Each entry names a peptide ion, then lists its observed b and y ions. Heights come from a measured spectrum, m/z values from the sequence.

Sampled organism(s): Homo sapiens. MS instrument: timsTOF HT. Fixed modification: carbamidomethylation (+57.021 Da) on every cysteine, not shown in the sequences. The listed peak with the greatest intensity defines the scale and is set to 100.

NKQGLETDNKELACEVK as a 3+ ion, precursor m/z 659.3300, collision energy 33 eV
246.181: 65 "y2"; 545.782: 63 "y9(2+)"
606.292: 55 "y5"; 719.376: 45 "y6"
848.418: 84 "y7"; 867.422: 100 "y15(2+)"
886.427: 31 "b8"; 976.513: 81 "y8"

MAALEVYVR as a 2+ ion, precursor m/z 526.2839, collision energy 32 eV
274.122: 100 "b3"; 437.251: 60 "y3"
536.319: 57 "y4"; 615.317: 48 "b6"
665.362: 39 "y5"; 778.446: 33 "y6"
849.483: 75 "y7"; 920.520: 27 "y8"

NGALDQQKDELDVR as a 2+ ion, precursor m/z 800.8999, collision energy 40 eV
274.187: 88 "y2"; 356.193: 100 "b4"
631.341: 41 "y5"; 855.432: 50 "b8"
874.463: 32 "y7"; 1002.521: 58 "y8"
1245.607: 32 "y10"

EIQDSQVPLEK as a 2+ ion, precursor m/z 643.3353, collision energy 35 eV
276.155: 51 "y2"; 389.239: 23 "y3"
486.292: 100 "y4"; 573.251: 35 "b5"
585.361: 11 "y5"; 701.310: 12 "b6"
713.419: 18 "y6"; 800.451: 14 "y7"
897.431: 27 "b8"

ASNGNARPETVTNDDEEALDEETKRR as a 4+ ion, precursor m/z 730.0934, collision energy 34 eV
273.119: 51 "b3"; 499.736: 31 "b10(2+)"
559.302: 92 "y9(2+)"; 623.823: 76 "y10(2+)"
671.322: 49 "b7"; 745.858: 41 "y12(2+)"
803.371: 34 "y13(2+)"; 818.448: 30 "y6"
860.393: 38 "y14(2+)"; 910.917: 52 "y15(2+)"
960.451: 100 "y16(2+)"; 998.465: 40 "b10"
1097.533: 28 "b11"

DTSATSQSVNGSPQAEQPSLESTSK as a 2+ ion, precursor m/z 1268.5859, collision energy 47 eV
335.193: 100 "y3"; 422.225: 20 "y4"
778.321: 49 "b8"; 848.436: 28 "y8"
976.495: 33 "y9"; 991.433: 24 "b10"
1135.486: 26 "b12"; 1545.739: 22 "y15"
1659.782: 36 "y16"

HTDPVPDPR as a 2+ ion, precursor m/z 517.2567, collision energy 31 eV
239.114: 15 "b2"; 272.172: 100 "y2"
354.141: 9 "b3"; 451.194: 8 "b4"
484.251: 2 "y4"; 550.262: 14 "b5"
583.320: 2 "y5"; 647.315: 4 "b6"
680.373: 6 "y6"; 762.342: 12 "b7"
795.400: 11 "y7"; 896.447: 15 "y8"

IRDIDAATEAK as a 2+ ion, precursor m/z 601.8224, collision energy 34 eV
347.193: 24 "y3"; 590.314: 55 "y6"
613.330: 100 "b5"; 684.367: 49 "b6"
755.405: 32 "b7"; 856.452: 41 "b8"
933.452: 47 "y9"; 985.495: 43 "b9"
1056.532: 24 "b10"

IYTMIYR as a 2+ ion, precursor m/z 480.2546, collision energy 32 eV
277.155: 15 "b2"; 338.182: 32 "y2"
378.202: 8 "b3"; 451.266: 27 "y3"
509.243: 14 "b4"; 582.307: 20 "y4"
683.354: 100 "y5"; 846.418: 33 "y6"

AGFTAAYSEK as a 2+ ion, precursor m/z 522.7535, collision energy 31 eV
276.134: 87 "b3"; 363.187: 100 "y3"
448.219: 33 "b5"; 526.251: 37 "y4"
597.288: 81 "y5"; 668.325: 30 "y6"
769.352: 29 "b8"; 769.373: 18 "y7"
916.441: 10 "y8"; 973.463: 43 "y9"

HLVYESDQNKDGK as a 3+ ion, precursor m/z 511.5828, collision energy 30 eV
251.150: 32 "b2"; 350.219: 32 "b3"
446.212: 17 "y8(2+)"; 447.256: 11 "y4"
513.282: 34 "b4"; 561.299: 27 "y5"
592.265: 61 "y10(2+)"; 641.799: 34 "y11(2+)"
642.325: 100 "b5"; 665.307: 48 "b11(2+)"
689.358: 37 "y6"; 729.357: 12 "b6"
804.385: 48 "y7"; 844.384: 22 "b7"
891.417: 40 "y8"; 972.442: 24 "b8"
1020.459: 33 "y9"; 1086.485: 16 "b9"
1183.523: 22 "y10"

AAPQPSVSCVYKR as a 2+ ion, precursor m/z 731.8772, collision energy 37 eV
368.193: 100 "b4"; 466.277: 91 "y3"
565.346: 52 "y4"; 812.408: 55 "y6"
1095.562: 82 "y9"

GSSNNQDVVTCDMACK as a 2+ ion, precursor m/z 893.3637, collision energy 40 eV
307.143: 33 "y2"; 378.181: 42 "y3"
460.179: 56 "b5"; 509.221: 55 "y4"
588.237: 19 "b6"; 624.248: 34 "y5"
784.279: 26 "y6"; 802.333: 80 "b8"
885.326: 26 "y7"; 901.401: 37 "b9"
984.395: 48 "y8"; 1083.463: 100 "y9"
1198.490: 17 "y10"; 1277.506: 26 "b12"
1440.592: 20 "y12"

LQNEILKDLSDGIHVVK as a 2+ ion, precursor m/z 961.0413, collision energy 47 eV
246.181: 51 "y2"; 345.250: 73 "y3"
482.309: 66 "y4"; 485.235: 79 "b4"
598.320: 50 "b5"; 652.414: 72 "y6"
711.404: 72 "b6"; 767.441: 68 "y7"
839.499: 47 "b7"; 854.473: 35 "y8"
954.525: 23 "b8"; 967.557: 73 "y9"
1067.609: 79 "b9"; 1210.679: 100 "y11"
1269.668: 27 "b11"; 1323.763: 61 "y12"
1436.847: 43 "y13"; 1439.774: 56 "b13"